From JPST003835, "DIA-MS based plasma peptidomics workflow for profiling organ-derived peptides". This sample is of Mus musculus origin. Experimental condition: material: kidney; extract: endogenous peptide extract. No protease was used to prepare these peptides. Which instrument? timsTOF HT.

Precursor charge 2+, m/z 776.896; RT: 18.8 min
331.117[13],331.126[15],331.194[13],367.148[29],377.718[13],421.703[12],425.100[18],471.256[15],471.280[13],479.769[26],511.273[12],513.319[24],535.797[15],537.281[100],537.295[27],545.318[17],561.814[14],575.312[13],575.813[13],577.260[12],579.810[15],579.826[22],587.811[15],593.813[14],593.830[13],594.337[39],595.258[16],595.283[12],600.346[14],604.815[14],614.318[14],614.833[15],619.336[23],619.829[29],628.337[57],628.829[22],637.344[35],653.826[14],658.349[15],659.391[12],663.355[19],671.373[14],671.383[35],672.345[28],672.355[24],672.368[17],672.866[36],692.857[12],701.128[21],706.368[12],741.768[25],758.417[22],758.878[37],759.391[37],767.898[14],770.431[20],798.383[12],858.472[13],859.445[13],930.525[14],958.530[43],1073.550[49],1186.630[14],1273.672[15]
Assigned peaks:
y4: 367.148
y6: 595.258
b5: 513.319
b6: 600.346
b7: 671.383
b8: 758.417
b10: 958.530
b10++: 479.769
b11: 1073.550
b11++: 537.281
b12: 1186.630
b12++: 593.830
b13: 1273.672
b13++: 637.344
b10-NH3++: 471.256
b13-H2O++: 628.337
b13-NH3++: 628.829
b14-NH3++: 672.345
precursor-H2O++: 767.898
Assignment: VSRGLSASTVDLSSSS (confidence 99%)
Mods: none
Molecular formula: C62H109N19O27
Calculated mass: 1551.7740 Da
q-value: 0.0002
Measured neutral mass: 1551.777 Da
Residues the ladder does not order: V1-L5, T9-V10